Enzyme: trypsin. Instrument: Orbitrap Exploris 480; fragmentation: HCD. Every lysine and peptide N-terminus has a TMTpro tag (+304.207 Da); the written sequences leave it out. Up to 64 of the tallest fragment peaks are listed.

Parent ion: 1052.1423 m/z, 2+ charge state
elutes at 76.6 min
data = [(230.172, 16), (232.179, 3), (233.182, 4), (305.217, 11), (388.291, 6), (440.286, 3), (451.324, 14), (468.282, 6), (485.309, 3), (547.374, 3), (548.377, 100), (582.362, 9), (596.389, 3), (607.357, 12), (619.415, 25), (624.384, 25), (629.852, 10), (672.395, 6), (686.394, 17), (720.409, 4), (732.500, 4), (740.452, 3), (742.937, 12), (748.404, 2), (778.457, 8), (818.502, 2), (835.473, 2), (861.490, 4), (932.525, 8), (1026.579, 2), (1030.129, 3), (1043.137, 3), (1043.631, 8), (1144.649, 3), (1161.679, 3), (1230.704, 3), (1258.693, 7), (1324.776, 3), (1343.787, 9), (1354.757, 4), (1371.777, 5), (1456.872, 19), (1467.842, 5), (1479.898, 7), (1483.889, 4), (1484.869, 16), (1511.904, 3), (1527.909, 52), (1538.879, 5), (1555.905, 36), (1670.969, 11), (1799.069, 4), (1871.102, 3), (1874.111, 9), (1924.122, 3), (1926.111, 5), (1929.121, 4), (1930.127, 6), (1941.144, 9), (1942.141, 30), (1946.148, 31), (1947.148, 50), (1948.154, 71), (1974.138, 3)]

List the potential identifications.
YRPPPQTNLLAPK
Match confidence: 0.99

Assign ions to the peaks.
ion	m/z
whole tag	305.22
a1+	440.29
y1+	451.32
b1+	468.28
y2+	548.38
a2+	596.39
b2-NH3+	607.36
y3+	619.42
b2+	624.38
b8++	629.85
b9++	686.39
y4+	732.50
y11++	740.45
b10++	742.94
b11++	778.46
y12++	818.50
b6-NH3+	1026.58
parent-H2O++	1043.14
parent-NH3++	1043.63
b7+	1144.65
a8+	1230.70
b8+	1258.69
a9+	1343.79
b9-NH3+	1354.76
b9+	1371.78
a10+	1456.87
b10-NH3+	1467.84
y11+	1479.90
b10+	1484.87
a11+	1527.91
b11-NH3+	1538.88
b11+	1555.91